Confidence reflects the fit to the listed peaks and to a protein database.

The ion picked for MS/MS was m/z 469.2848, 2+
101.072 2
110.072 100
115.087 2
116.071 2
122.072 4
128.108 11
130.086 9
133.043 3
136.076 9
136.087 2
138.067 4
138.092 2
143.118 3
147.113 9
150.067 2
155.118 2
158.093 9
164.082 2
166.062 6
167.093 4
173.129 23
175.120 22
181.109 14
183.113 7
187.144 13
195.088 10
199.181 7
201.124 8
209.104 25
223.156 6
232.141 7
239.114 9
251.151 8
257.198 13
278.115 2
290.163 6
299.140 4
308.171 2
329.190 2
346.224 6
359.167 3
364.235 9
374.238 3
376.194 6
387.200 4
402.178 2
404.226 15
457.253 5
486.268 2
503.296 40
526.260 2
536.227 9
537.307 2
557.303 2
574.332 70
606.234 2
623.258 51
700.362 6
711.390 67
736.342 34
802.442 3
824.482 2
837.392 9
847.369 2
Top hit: LLHAVGTAR (confident)
Formula: C41H72N14O11
Error: +4.8 ppm
Matched intensity: 56%
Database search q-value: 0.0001
From protein: Flagellar Assembly Protein A N-terminal region domain-containing protein (HMPREF9195_01537, A0AA87NLS8)
Position in protein: 181-189
Precursor neutral mass: 936.555 Da
Order taken from the database: G6-A8
Ion assignments: 175.120 (y1) | 404.226 (y4) | 503.296 (y5) | 574.332 (y6) | 711.390 (y7) | 824.482 (y8) | 364.235 (b3) | 158.093 (y1-17) | 329.190 (y3-18) | 387.200 (y4-17) | 486.268 (y5-17) | 557.303 (y6-17) | 346.224 (b3-18) | 199.181 (a2) | 181.109 (HA-28 internal) | 209.104 (HA internal) | 223.156 (LH-28 internal) | 251.151 (LH internal) | 308.171 (HAV internal) | 110.072 (immonium H)

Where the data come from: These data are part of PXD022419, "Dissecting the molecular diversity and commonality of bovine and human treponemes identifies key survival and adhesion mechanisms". Sample conditions: material: cell pellet. Peptides were produced with trypsin as the protease. Data acquired on Q Exactive.